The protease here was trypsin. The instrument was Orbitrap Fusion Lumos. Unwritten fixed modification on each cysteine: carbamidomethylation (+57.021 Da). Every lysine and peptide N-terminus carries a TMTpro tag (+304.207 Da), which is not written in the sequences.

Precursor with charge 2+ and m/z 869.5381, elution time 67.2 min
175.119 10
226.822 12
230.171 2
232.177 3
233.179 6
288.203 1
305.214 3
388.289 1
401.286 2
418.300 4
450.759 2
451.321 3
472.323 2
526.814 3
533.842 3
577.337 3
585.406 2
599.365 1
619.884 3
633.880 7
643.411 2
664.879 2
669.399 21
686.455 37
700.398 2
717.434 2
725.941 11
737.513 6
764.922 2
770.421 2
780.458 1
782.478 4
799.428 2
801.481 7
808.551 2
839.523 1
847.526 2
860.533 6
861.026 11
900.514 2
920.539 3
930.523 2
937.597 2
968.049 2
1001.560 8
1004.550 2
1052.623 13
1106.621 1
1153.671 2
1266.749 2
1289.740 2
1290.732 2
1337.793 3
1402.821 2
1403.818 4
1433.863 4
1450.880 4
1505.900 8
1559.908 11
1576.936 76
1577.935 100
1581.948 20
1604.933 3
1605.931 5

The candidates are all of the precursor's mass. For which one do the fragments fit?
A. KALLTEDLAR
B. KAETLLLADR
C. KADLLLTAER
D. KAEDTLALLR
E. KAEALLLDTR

D; KAEDTLALLR.

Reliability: 99%
Assignments: 175.12 y1; 288.20 y2; 305.21 tag ion; 401.29 y3; 472.32 y4; 577.34 b5++; 585.41 y5; 633.88 b6++; 669.40 b7++; 686.46 y6; 717.43 b8-NH3++; 725.94 b8++; 737.51 b1; 782.48 b9++; 801.48 y7; 808.55 b2; 860.53 precursor-H2O++; 861.03 precursor-NH3++; 930.52 y8; 937.60 b3; 1001.56 y9; 1052.62 b4; 1153.67 b5; 1266.75 b6; 1337.79 b7; 1450.88 b8